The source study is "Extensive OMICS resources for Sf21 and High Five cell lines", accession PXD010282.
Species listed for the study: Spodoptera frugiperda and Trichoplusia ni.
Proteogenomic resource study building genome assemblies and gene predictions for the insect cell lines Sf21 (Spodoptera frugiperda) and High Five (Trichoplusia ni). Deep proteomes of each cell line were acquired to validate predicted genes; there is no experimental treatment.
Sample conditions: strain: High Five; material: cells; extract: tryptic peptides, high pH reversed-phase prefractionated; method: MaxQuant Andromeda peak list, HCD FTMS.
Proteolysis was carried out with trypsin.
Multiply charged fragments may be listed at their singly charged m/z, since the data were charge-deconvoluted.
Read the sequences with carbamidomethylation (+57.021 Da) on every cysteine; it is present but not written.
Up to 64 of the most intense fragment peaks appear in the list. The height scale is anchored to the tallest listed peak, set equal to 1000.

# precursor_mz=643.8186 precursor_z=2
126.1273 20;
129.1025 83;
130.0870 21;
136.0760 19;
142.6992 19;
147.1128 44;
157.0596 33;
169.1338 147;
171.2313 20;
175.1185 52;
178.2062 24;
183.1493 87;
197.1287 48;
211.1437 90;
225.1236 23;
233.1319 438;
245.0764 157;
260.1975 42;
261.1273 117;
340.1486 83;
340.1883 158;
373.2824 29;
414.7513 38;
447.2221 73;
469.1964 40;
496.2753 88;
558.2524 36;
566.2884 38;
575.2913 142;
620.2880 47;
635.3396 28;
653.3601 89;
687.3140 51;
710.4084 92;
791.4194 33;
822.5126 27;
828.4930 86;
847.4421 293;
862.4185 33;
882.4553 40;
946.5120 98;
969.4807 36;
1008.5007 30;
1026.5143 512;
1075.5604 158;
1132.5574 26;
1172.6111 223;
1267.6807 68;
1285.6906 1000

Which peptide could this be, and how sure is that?
M[+15.9949]LGSGDSSYIIK (confident, 99%)

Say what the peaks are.
y1 (147.1128), y2 (260.1975), y3 (373.2824), y6 (710.4084), y8 (882.4553), y9 (969.4807), y10 (1026.5143), b2 (261.1273), y1-H2O (129.1025), y1-NH3 (130.0870), y10-H2O (1008.5007), b2-CH4SO (197.1287), a2 (233.1319), imm(Y) (136.0760)

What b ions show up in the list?
b2.

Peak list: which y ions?
y1, y2, y3, y6, y8, y9 and y10.

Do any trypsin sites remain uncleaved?
No site was missed.

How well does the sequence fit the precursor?
Using the theoretical m/z of 643.8185, one obtains an error of +0.2 ppm.